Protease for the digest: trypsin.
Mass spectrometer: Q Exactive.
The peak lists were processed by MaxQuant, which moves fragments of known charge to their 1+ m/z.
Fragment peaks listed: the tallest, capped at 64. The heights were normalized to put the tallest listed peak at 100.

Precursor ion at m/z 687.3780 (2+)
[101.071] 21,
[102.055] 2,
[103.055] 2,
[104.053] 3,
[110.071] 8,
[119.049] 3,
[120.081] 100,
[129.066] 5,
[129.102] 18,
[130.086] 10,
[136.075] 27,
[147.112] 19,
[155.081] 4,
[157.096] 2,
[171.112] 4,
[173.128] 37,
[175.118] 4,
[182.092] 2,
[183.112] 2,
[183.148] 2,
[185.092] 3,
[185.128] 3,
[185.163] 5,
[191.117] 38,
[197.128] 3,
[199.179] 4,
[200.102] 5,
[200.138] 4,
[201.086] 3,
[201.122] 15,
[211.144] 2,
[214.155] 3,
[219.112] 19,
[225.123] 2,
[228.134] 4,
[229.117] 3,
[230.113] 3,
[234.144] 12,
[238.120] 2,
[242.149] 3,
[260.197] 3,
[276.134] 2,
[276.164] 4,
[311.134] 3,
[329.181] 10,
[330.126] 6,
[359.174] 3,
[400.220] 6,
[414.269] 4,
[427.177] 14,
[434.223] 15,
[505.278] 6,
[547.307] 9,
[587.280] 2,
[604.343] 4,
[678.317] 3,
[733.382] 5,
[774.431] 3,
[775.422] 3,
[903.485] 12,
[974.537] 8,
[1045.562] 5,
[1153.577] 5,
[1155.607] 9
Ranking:
1. SLQAAGLEVNMIK, 99%
Calculated mass: 1372.7384 Da
Share of listed intensity explained: 37%
Bonds covered: 9 of 12
Stretches of unproven order: S1-L2, G6-L7, N10-M11
What each peak is: Imm-Q = 101.07; Imm-E = 102.06; Imm-M = 104.05; y1-H2O = 129.10; y1-NH3 = 130.09; y1 = 147.11; a2 = 173.13; b2-H2O = 183.11; AAG internal = 200.10; b2 = 201.12; AGL internal = 242.15; y2 = 260.20; b3 = 329.18; NMI internal = 359.17; b4 = 400.22; y4 = 505.28; y5 = 604.34; y6 = 733.38; y8 = 903.49; y9 = 974.54; y10 = 1045.56; y11-H2O = 1155.61